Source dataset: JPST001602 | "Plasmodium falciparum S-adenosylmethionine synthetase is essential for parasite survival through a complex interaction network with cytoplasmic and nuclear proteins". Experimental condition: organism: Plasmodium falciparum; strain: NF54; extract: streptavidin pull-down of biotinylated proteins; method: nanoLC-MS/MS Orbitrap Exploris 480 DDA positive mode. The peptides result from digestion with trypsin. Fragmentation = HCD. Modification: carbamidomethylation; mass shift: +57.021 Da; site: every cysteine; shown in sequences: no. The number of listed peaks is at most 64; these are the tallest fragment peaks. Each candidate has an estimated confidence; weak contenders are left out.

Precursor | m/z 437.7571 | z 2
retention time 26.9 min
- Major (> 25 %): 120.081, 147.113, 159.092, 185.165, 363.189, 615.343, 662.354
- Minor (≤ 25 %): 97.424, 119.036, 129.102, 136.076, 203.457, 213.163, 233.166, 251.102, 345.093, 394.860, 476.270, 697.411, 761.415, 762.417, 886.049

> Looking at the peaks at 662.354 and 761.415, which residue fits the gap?
Gap 99.061: valine (V), residue mass 99.068.

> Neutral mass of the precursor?
Take the m/z, subtract 1.00728, multiply what remains by 2, and you get 873.500 Da.

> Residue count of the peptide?
Number of residues: 7.

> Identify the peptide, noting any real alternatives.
{"IVWISEK": "99%"}

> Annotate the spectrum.
147.11 = y(1), 363.19 = y(3), 476.27 = y(4), 662.35 = y(5), 761.42 = y(6), 213.16 = b(2), 129.10 = y(1)-H2O, 185.17 = a(2), 159.09 = imm(W)

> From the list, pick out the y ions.
y1, y3, y4, y5 and y6.

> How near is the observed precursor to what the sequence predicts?
A theoretical m/z of 437.7553 puts the error at +4.2 ppm.

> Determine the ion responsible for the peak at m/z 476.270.
Ion: y(4). m/z: 476.270. Corresponds to the last 4 residues (ISEK), charge 1+.

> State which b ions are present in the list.
b2.